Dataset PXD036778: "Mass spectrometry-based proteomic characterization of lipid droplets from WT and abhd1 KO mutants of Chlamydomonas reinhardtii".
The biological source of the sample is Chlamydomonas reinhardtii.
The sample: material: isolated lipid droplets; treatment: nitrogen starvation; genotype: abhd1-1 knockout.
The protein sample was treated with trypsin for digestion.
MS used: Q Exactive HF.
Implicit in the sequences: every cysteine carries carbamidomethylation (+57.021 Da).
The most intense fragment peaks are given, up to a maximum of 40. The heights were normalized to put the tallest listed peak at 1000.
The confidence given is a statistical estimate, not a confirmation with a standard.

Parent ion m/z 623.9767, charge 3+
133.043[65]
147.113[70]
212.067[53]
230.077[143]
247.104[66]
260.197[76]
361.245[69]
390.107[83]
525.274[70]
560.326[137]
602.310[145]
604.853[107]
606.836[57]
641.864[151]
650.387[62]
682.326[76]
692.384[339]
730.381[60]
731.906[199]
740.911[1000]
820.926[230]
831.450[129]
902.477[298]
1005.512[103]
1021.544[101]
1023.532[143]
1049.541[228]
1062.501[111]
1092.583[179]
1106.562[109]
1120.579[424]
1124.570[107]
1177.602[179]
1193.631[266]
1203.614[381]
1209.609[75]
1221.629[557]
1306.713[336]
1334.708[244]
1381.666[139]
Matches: {"DNCPTYLREAAFATLK": "firm"}
PTMs: only the fixed ones
Monoisotopic mass: 1868.9091 Da
Precursor mass error: -0.4 ppm
Share of listed intensity explained: 36%
Cleavages seen: 9 of 15
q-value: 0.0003
Source protein: Betaine lipid synthase (BTA1, Q6DN05)
Location: 540-555
Order not fixed by the main ion series: D1-N2, L7-A10, A11-A13
Labelled peaks:
133.043[65] C(cam) immonium
147.113[70] y1+
212.067[53] b2-H2O+
230.077[143] b2+
247.104[66] ?
260.197[76] y2+
361.245[69] y3+
390.107[83] b3+
525.274[70] ?
560.326[137] y10++
602.310[145] ?
604.853[107] ?
606.836[57] ?
641.864[151] y11++
650.387[62] y6+
682.326[76] ?
692.384[339] y12++
730.381[60] ?
731.906[199] y13-H2O++
740.911[1000] y13++
820.926[230] y14++
831.450[129] ?
902.477[298] ?
1005.512[103] ?
1021.544[101] ?
1023.532[143] ?
1049.541[228] ?
1062.501[111] ?
1092.583[179] ?
1106.562[109] ?
1120.579[424] ?
1124.570[107] ?
1177.602[179] ?
1193.631[266] ?
1203.614[381] ?
1209.609[75] ?
1221.629[557] ?
1306.713[336] ?
1334.708[244] ?
1381.666[139] ?